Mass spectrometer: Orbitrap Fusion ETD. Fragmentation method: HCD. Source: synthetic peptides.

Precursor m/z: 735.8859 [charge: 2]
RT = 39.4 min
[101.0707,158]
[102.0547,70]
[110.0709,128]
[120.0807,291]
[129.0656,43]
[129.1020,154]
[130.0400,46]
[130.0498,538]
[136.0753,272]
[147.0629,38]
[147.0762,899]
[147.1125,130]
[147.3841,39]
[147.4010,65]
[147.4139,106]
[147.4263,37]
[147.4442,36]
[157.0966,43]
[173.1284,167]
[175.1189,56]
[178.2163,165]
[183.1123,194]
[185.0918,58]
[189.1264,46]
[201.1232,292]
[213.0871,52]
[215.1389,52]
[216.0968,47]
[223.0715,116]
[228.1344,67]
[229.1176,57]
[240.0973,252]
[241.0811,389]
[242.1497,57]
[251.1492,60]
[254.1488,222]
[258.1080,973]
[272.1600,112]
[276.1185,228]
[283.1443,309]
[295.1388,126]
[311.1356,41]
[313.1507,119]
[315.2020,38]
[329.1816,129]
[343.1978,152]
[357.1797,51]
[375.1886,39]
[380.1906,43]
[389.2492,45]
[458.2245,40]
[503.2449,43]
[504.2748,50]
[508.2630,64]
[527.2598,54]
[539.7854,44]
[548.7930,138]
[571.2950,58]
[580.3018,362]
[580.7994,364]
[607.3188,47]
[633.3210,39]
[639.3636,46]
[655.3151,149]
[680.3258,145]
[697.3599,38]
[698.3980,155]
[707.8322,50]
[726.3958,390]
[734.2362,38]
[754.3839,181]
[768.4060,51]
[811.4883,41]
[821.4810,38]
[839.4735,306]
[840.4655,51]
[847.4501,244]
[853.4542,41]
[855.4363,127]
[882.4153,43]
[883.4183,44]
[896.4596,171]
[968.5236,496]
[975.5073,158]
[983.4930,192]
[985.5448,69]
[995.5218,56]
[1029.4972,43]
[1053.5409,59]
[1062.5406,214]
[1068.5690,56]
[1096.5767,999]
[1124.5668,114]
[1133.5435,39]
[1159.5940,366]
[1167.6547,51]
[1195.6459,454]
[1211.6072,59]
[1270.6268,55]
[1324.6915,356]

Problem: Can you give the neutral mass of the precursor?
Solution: Applying (m/z − 1.00728) × 2 yields 1469.757 Da.

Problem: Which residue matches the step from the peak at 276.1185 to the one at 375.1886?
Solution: That is a gap of 99.0701, so it matches valine (V) (residue mass 99.0684).

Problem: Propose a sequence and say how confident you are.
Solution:
1) ISAAVFHLEQVEQ [99%]

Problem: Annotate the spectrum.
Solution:
ion	m/z
imm. Q	101.0707
imm. E	102.0547
imm. H	110.0709
imm. F	120.0807
y1-H2O	129.0656
y1-NH3	130.0498
y1	147.0762
a2	173.1284
b2-H2O	183.1123
b2	201.1232
internal QV	228.1344
internal VE	229.1176
internal AAV	242.1497
internal HL	251.1492
b3-H2O	254.1488
y2-H2O	258.1080
b3	272.1600
y2	276.1185
a4	315.2020
internal SAAV	329.1816
b4	343.1978
y3-H2O	357.1797
y3	375.1886
internal HLE	380.1906
y4	503.2449
internal FHLE	527.2598
b10-H2O^2+	539.7854
b10^2+	548.7930
a7	698.3980
b7	726.3958
a8	811.4883
b8	839.4735
b8 isotope	840.4655
b9	968.5236
y8	1029.4972
a10	1068.5690
b10	1096.5767
a11	1167.6547
b11	1195.6459
b12	1324.6915

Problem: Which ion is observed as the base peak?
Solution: The peak at m/z 1096.5767 is b10: the first 10 residues (ISAAVFHLEQ), charge 1+.

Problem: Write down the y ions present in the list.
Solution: y1, y2, y3, y4 and y8.

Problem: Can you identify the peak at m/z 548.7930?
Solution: m/z 548.7930 is due to b10^2+, that is, the first 10 residues (ISAAVFHLEQ), charge 2+.

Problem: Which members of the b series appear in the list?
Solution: b2, b3, b4, b7, b8, b9, b10, b11 and b12.